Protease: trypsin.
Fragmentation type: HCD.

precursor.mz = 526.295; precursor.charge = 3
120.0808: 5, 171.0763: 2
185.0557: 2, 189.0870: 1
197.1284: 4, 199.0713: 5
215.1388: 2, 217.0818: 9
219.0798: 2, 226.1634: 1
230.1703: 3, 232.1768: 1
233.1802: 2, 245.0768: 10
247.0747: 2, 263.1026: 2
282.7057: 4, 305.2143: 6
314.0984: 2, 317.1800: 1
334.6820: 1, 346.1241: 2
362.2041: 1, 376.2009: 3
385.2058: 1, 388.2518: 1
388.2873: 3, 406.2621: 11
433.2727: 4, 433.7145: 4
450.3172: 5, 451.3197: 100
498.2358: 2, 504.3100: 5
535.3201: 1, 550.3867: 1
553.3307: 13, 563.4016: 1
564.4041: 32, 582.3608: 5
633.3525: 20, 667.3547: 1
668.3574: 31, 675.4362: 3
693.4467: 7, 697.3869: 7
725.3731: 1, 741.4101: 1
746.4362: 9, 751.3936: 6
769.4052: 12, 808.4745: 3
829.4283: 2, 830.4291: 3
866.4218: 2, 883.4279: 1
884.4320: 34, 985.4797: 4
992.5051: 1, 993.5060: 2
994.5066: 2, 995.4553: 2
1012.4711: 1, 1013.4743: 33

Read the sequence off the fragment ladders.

From precursor m/z 526.295 and charge 3+, the neutral mass comes to 1575.863 Da.

From the C-terminus, the y series, with water plus one proton (19.018) as its origin:
y1 451.3197: +432.3019 = K(+304.21)
y2 564.4041: +113.0844 = L/I
y3 693.4467: +129.0426 = E
y4 808.4745: +115.0278 = D
How far from the last y ion to MH+? 768.40 = a gap of unknown composition

b series, N-terminal residue first, counted from a proton (1.007):
b1 406.2621: +405.2548 = T with the terminal +304.21
b2 553.3307: +147.0686 = F
b3 668.3574: +115.0267 = D
b4 769.4052: +101.0478 = T
b5 884.4320: +115.0268 = D
b6 1013.4743: +129.0423 = E
What is left from the last b ion to MH+ less water: 545.39 = possibly K(+304.21) + L/I

[+304.2071]-TFDTDELK[+304.2071] is the matched peptide, and its calculated mass is 1575.864 Da. The mass differences alone cannot distinguish L from I.

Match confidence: secure
Fragment annotation:
  451.3197 y1
  884.4320 b5
  1013.4743 b6
  564.4041 y2
  668.3574 b3
  553.3307 b2
  769.4052 b4
  406.2621 b1
  245.0768 int(DE)
  217.0818 int(DT)
  693.4467 y3
  751.3936 b4-H2O
  305.2143 whole tag
  199.0713 int(DT-H2O)
  120.0808 Imm-F
  985.4797 a6
  282.7057 y2²⁺
  675.4362 y3-H2O
  808.4745 y4
  263.1026 int(FD)
  995.4553 b6-H2O
  866.4218 b5-H2O
  346.1241 int(TDE)
  535.3201 b2-H2O
  189.0870 int(DT-CO)
  226.1634 y1²⁺
  741.4101 a4
Probable second peptide in the scan: [+304.2071]-QAEIMDMK[+304.2071], 3+, precursor 525.29. Ions: b2 504.3100, y2 582.3608, b3 633.3525, y3 697.3869, b4 746.4362, b6 992.5051